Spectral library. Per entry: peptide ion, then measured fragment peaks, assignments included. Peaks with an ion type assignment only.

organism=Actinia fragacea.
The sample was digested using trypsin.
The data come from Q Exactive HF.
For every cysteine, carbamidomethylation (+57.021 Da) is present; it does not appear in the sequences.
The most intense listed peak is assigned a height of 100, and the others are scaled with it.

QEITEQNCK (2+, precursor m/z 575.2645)
picco 101.07 int. 30 <a1>
picco 102.05 int. 19 <immonium E>
picco 129.10 int. 62 <y1-H2O>
picco 130.09 int. 17 <y1-NH3>
picco 133.04 int. 12 <immonium C(cam)>
picco 147.11 int. 40 <y1>
picco 187.14 int. 7 <internal IT-CO>
picco 197.13 int. 10 <internal IT-H2O>
picco 213.09 int. 23 <internal TE-H2O>
picco 215.14 int. 14 <internal IT>
picco 230.11 int. 33 <a2>
picco 231.10 int. 10 <internal TE>
picco 240.10 int. 59 <b2-H2O>
picco 241.08 int. 16 <b2-NH3>
picco 243.11 int. 7 <internal QN>
picco 258.11 int. 33 <b2>
picco 307.14 int. 34 <y2>
picco 353.18 int. 15 <b3-H2O>
picco 354.16 int. 11 <b3-NH3>
picco 371.19 int. 10 <b3>
picco 404.16 int. 10 <y3-NH3>
picco 421.18 int. 27 <y3>
picco 455.21 int. 20 <b4-NH3>
picco 531.23 int. 11 <y4-H2O>
picco 532.22 int. 23 <y4-NH3>
picco 549.24 int. 38 <y4>
picco 566.26 int. 64 <precursor-H2O^2>
picco 660.27 int. 14 <y5-H2O>
picco 678.29 int. 29 <y5>
picco 779.33 int. 100 <y6>
picco 825.37 int. 10 <b7-H2O>
picco 875.39 int. 7 <y7-NH3>
picco 892.42 int. 43 <y7>
picco 1021.46 int. 12 <y8>
Reliability: secure

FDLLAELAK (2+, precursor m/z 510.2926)
picco 102.05 int. 6 <immonium E>
picco 120.08 int. 100 <immonium F>
picco 129.10 int. 5 <y1-H2O>
picco 130.09 int. 3 <y1-NH3>
picco 147.11 int. 11 <y1>
picco 157.13 int. 3 <internal LA-CO>
picco 185.13 int. 4 <internal LA>
picco 200.14 int. 4 <y2-H2O>
picco 201.12 int. 11 <y2-NH3>
picco 218.15 int. 10 <y2>
picco 229.12 int. 5 <internal DL>
picco 235.11 int. 20 <a2>
picco 263.10 int. 22 <b2>
picco 314.17 int. 12 <internal LAE>
picco 331.23 int. 11 <y3>
picco 342.20 int. 4 <internal DLL>
picco 376.18 int. 6 <b3>
picco 385.21 int. 4 <internal AELA>
picco 413.24 int. 5 <internal DLLA>
picco 427.25 int. 7 <internal LLAE>
picco 460.27 int. 8 <y4>
picco 531.31 int. 21 <y5>
picco 644.39 int. 17 <y6>
picco 757.47 int. 13 <y7>
picco 872.50 int. 8 <y8>
Reliability: secure

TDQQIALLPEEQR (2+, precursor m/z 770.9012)
picco 101.07 int. 19 <immonium Q>
picco 102.05 int. 5 <immonium E>
picco 175.12 int. 10 <y1>
picco 189.09 int. 4 <a2>
picco 199.11 int. 4 <internal PE-CO>
picco 217.08 int. 10 <b2>
picco 227.10 int. 5 <internal PE>
picco 242.15 int. 5 <internal QI>
picco 244.09 int. 8 <internal DQ>
picco 257.12 int. 16 <internal QQ>
picco 303.18 int. 11 <y2>
picco 327.13 int. 5 <b3-H2O>
picco 345.14 int. 19 <b3>
picco 372.15 int. 7 <internal DQQ>
picco 432.22 int. 6 <y3>
picco 455.19 int. 5 <b4-H2O>
picco 456.17 int. 5 <b4-NH3>
picco 473.20 int. 28 <b4>
picco 485.23 int. 4 <internal DQQI>
picco 543.25 int. 4 <y4-H2O>
picco 568.27 int. 6 <b5-H2O>
picco 586.28 int. 14 <b5>
picco 640.29 int. 5 <b6-NH3>
picco 641.29 int. 7 <y5-NH3>
picco 653.86 int. 8 <y11-H2O^2>
picco 657.31 int. 12 <b6>
picco 658.31 int. 93 <y5>
picco 752.39 int. 5 <b7-H2O>
picco 884.48 int. 44 <y7>
picco 955.51 int. 100 <y8>
picco 1068.60 int. 41 <y9>
picco 1179.63 int. 4 <y10-NH3>
picco 1196.66 int. 15 <y10>
Reliability: secure